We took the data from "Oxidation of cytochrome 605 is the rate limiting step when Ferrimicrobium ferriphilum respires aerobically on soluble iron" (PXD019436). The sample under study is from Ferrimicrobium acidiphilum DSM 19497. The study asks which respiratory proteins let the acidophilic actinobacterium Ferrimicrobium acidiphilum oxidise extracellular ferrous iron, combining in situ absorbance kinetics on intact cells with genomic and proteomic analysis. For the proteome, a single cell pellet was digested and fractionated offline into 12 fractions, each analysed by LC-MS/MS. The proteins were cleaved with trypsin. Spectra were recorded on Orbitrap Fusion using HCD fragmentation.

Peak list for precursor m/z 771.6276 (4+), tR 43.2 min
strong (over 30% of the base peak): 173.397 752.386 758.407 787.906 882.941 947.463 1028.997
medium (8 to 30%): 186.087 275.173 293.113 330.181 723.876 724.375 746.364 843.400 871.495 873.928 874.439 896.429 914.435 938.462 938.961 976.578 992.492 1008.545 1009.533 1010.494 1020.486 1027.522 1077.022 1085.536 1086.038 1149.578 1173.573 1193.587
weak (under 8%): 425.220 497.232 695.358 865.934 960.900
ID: ANGSIANASGALYEW[Trp->Kynurenin]AGGYAFHLPTVADAGK - high, 90%
Modifications: oxidation to kynurenine on W15; Calculated mass: 3082.4785 Da; Mass error: +0.9 ppm; Explained intensity: 81%; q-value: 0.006; Protein: Uncharacterized protein (FEAC_09450, A0A0D8FVC6); Protein positions: 639-669; Taxon: Ferrimicrobium acidiphilum; Stretches of unproven order: A1-N2, G3-S9, Y19-F21, P24-D28, A29-K31
Ion assignments: 186.087 is b2, 275.173 is y3, 293.113 is internal YE, 425.220 is b5-18, 497.232 is b6-17, 695.358 is y13(2+), 723.876 is y14(2+), 724.375 is y14(2+) 13C, 752.386 is y15(2+), 758.407 is y8, 787.906 is y16(2+), 843.400 is b10, 871.495 is y9, 873.928 is y17-18(2+), 882.941 is y17(2+), 896.429 is b11-18, 914.435 is b11, 938.462 is y18-18(2+), 938.961 is y18-17(2+), 947.463 is y18(2+), 1008.545 is y10, 1010.494 is b12-17, 1020.486 is y19-17(2+), 1027.522 is b12, 1028.997 is y19(2+), 1077.022 is y20-17(2+), 1085.536 is y20(2+), 1086.038 is y20(2+) 13C, 1149.578 is y22(2+)